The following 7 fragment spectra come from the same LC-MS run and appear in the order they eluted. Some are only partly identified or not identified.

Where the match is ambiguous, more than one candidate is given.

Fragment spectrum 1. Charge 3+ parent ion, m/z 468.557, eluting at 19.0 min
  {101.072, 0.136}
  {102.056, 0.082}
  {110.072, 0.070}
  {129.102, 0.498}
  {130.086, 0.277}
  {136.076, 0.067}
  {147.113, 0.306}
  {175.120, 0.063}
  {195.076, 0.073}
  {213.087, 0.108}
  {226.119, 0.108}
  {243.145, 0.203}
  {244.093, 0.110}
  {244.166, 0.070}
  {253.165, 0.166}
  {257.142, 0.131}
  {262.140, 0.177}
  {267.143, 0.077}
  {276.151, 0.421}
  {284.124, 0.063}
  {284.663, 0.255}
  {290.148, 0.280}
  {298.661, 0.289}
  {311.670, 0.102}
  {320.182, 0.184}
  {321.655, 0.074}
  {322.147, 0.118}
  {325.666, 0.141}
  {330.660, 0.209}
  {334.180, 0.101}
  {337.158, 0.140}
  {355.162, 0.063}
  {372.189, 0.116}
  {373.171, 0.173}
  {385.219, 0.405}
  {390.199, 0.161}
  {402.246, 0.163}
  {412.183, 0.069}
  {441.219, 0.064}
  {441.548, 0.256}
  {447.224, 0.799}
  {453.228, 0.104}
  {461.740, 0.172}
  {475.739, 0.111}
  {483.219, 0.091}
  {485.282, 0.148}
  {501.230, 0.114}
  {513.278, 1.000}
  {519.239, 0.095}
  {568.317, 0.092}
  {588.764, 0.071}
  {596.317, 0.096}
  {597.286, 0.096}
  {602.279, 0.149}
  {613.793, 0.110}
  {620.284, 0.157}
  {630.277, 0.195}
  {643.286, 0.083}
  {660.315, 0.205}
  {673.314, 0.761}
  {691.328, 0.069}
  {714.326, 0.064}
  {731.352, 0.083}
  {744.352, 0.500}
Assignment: none found
Neutral mass: 1402.649 Da

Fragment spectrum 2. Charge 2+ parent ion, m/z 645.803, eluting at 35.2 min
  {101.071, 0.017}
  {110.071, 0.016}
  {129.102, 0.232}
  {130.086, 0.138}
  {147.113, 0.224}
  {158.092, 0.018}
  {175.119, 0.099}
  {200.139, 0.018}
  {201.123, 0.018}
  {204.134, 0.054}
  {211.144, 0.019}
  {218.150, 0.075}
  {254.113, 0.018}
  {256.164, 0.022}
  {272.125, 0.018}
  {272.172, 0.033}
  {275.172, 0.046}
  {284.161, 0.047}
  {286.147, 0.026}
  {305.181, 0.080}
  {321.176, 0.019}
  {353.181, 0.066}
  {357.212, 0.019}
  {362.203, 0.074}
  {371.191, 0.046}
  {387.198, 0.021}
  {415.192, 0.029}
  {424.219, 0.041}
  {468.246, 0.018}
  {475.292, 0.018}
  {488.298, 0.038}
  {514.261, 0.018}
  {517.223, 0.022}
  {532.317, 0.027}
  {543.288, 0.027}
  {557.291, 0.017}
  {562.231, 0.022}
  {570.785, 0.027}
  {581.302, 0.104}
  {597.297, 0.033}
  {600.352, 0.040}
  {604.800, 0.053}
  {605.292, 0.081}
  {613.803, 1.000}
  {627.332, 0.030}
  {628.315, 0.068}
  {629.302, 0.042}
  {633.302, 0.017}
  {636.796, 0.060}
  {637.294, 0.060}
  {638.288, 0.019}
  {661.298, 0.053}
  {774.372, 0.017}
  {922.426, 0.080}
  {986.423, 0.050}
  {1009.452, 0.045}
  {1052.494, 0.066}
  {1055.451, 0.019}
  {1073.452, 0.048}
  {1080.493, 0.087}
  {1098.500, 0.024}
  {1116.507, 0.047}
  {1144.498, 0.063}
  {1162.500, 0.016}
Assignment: REEM(+15.99)VLD(-18.01)DSAK
Estimated confidence: possible, 45%
Also possible: REEM(+15.99)VLDD(-18.01)SAK - possible, 45%
Positional isomers that this scan does not fully resolve.
Neutral mass: 1289.591 Da
Fragment assignments (first sequence): 613.80 p-CH4SO++; 129.10 y1-H2O+; 147.11 y1+; 130.09 y1-NH3+; 1080.49 b10-CH4SO+; 305.18 y3+; 922.43 b8-CH4SO+; 218.15 y2+; 1144.50 b10+; 637.29 p-NH3++; 636.80 p-H2O++; 661.30 b5+; 986.42 b8+; 1073.45 b9+; 1009.45 b9-CH4SO+; 597.30 b5-CH4SO+; 415.19 b3+; 286.15 b2+; 562.23 b4+; 517.22 y5+; 387.20 a3+; 1055.45 b9-H2O+; 201.12 y2-NH3+; 200.14 y2-H2O+; 633.30 a5+; 774.37 b6+

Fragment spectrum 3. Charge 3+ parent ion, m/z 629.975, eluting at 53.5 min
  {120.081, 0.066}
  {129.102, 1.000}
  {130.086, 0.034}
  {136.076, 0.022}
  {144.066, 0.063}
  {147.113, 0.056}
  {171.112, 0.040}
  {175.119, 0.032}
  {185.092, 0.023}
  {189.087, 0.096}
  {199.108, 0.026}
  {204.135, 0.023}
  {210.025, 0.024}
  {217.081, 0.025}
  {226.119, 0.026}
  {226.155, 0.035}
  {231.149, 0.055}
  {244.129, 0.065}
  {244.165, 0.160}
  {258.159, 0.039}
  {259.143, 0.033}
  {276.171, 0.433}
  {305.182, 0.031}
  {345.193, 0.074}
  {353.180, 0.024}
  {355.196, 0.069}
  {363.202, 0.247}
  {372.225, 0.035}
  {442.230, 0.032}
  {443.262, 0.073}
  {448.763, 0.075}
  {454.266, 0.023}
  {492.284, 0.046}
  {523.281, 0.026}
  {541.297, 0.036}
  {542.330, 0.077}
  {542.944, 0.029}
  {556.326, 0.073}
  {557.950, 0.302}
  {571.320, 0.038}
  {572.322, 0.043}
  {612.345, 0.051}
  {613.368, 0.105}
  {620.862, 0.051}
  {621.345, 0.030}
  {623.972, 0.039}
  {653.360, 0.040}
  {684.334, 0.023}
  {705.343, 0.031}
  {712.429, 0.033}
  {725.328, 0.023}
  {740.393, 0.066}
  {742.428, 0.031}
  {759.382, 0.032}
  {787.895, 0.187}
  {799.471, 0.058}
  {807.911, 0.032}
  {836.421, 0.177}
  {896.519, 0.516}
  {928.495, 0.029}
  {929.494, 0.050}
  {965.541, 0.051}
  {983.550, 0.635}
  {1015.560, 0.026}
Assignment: DTPPKREEMVLDD(+57.02)SAK
Estimated confidence: unlikely, 15%
Also possible: DTPPKREEMVLD(+57.02)DSAK - unlikely, 15%; other - likely, 70%
Positional isomers that this scan does not fully resolve.
Neutral mass: 1886.903 Da
Fragment assignments (first sequence): 129.10 y1-H2O+; 557.95 y14+++; 787.90 y13++; 836.42 y14++; 189.09 a2+; 147.11 y1+; 623.97 p-H2O+++; 130.09 y1-NH3+; 705.34 y6+; 305.18 y3+; 217.08 b2+

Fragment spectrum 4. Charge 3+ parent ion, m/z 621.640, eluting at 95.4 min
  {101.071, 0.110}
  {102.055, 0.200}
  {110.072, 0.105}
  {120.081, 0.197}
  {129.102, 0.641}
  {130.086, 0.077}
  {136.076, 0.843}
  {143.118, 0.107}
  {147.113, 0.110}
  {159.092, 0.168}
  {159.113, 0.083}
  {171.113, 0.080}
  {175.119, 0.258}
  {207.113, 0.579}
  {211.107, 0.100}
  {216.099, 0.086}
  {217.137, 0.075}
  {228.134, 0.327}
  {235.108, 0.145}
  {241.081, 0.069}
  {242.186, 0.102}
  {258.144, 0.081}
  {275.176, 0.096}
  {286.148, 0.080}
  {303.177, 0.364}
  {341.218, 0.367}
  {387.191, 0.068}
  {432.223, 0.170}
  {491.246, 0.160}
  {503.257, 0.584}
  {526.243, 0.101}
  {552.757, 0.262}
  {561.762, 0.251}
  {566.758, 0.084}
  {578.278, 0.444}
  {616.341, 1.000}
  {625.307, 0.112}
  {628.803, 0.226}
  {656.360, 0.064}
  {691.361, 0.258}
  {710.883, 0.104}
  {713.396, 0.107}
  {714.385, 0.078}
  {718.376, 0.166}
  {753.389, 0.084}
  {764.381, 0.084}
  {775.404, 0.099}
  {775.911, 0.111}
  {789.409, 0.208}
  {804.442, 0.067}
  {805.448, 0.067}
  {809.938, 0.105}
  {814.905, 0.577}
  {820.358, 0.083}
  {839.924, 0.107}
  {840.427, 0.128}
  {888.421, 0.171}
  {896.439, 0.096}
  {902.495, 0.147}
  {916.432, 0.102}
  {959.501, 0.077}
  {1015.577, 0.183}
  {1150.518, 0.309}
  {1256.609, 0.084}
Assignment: AYTGREFDD(-18.01)LPLAEQR
Estimated confidence: unlikely, 35%
Also possible: AYTGREFD(-18.01)DLPLAEQR - unlikely, 35%; AYTGRE(-18.01)FDDLPLAEQR - unlikely, 10%; other - unlikely, 20%
Positional isomers that this scan does not fully resolve.
Neutral mass: 1861.898 Da
Fragment assignments (first sequence): 616.34 y5+; 136.08 immonium Y; 503.26 y4+; 207.11 a2+; 814.91 y14++; 303.18 y2+; 1150.52 b10+; 175.12 y1+; 102.06 immonium E; 120.08 immonium F; 432.22 y3+; 235.11 b2+; 101.07 immonium Q; 713.40 y6+; 211.11 internal-D(-18.01)L; 896.44 y15++; 764.38 y13++; 566.76 b10-H2O++; 286.15 y2-NH3+

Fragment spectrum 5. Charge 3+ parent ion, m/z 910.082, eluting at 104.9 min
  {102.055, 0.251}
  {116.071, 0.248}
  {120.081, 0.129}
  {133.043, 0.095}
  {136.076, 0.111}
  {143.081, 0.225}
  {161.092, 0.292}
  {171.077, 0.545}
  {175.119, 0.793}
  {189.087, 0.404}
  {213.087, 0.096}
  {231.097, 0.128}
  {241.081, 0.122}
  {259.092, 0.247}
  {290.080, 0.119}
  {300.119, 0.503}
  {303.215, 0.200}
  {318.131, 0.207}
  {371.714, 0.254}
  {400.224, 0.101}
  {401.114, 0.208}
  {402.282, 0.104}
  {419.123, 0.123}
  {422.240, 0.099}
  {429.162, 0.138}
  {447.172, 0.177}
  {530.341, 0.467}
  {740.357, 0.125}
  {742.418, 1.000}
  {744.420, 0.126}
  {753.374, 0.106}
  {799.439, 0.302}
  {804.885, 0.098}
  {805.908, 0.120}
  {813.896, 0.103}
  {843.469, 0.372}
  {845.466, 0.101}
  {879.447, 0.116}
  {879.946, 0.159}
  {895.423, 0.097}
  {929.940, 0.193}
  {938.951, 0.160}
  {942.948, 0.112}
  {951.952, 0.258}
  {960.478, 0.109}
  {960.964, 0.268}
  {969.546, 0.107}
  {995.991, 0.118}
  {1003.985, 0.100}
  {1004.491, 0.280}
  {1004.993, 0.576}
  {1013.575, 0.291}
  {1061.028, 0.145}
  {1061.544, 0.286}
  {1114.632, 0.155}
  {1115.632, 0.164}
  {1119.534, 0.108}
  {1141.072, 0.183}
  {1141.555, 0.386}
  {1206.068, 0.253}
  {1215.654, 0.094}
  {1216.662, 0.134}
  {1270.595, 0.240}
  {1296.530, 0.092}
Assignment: STEEC(+57.02)LSYFGVSETTGLTPDQVKR with an aluminium ion in place of three protons (+23.958 Da); the site is not settled
Estimated confidence: probable, 90%
Also possible: -
Neutral mass: 2727.224 Da
Fragment assignments: 742.42 y6+; 175.12 y1+; 1004.99 y18++; 171.08 b2-H2O+; 300.12 b3-H2O+; 530.34 y4+; 189.09 b2+; 1141.56 y20++; 843.47 y7+; 161.09 a2+; 1013.58 y9+; 1061.54 y19++; 371.71 y6++; 1206.07 y21++; 102.06 immonium E; 259.09 internal-EE; 1270.60 y22++; 401.11 internal-EEC(+57.02)-H2O; 318.13 b3+; 303.22 y2+; 447.17 b4+; 1115.63 y10+ iso1; 879.95 y16++; 1114.63 y10+; 429.16 b4-H2O+; 1216.66 y11+ iso1; 120.08 immonium F; 231.10 internal-TE; 419.12 internal-EEC(+57.02); 241.08 internal-EE-H2O; 290.08 internal-EC(+57.02); 995.99 y18-H2O++; 136.08 immonium Y; 402.28 y3+; 422.24 y7++; 213.09 internal-PD; 133.04 immonium C(cam); 1215.65 y11+

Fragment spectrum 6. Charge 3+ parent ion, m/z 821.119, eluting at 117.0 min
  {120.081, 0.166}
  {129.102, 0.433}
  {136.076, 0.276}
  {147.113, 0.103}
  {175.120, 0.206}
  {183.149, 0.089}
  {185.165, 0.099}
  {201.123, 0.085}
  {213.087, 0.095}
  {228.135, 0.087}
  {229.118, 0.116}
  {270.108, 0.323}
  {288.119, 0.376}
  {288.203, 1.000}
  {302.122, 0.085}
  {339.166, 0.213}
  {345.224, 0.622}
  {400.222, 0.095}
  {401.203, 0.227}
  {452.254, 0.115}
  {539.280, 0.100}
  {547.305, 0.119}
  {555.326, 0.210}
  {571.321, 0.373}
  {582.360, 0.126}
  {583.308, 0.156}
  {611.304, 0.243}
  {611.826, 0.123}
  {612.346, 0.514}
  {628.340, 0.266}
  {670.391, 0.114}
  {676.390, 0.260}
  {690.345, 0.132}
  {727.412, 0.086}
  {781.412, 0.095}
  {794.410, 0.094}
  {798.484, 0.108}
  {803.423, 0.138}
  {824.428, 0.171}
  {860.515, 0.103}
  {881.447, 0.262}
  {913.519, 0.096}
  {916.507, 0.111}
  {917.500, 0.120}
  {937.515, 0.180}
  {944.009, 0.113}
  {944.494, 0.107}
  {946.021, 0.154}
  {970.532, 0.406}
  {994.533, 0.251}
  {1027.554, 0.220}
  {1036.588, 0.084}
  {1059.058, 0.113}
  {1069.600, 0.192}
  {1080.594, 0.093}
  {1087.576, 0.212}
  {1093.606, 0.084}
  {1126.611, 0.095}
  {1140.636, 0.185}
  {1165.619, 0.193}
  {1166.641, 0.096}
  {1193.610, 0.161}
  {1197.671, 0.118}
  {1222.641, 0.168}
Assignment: unknown
Neutral mass: 2460.335 Da

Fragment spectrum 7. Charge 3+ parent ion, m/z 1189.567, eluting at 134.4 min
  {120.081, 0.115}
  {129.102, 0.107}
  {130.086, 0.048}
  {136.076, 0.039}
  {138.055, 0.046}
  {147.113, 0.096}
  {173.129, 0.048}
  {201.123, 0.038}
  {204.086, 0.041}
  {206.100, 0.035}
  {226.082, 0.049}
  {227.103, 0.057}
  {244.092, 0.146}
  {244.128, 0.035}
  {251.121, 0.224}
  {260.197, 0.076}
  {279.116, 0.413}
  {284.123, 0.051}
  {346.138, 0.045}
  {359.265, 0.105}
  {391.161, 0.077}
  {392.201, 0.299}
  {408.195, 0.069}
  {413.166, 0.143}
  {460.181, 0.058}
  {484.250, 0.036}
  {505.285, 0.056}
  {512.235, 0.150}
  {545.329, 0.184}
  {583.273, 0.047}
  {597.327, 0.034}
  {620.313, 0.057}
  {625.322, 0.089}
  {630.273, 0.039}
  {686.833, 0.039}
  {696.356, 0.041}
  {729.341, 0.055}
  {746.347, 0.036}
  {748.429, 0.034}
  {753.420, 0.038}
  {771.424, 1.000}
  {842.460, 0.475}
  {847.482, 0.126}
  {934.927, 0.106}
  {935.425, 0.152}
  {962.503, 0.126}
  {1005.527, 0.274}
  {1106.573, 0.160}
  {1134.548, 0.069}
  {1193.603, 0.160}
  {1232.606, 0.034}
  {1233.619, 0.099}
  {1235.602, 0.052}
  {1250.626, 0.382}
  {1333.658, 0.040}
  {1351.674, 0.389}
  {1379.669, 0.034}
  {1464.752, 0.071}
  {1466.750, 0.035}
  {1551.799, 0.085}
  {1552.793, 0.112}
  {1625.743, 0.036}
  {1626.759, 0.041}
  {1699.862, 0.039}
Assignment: no confident match
Neutral mass: 3565.679 Da

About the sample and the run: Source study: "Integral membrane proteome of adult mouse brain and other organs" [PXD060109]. Species: Mus musculus. Conditions of this sample: genotype: wild type; material: skeletal muscle; extract: integral membrane fraction (carbonate-extracted); time: adult. The digest was prepared with trypsin.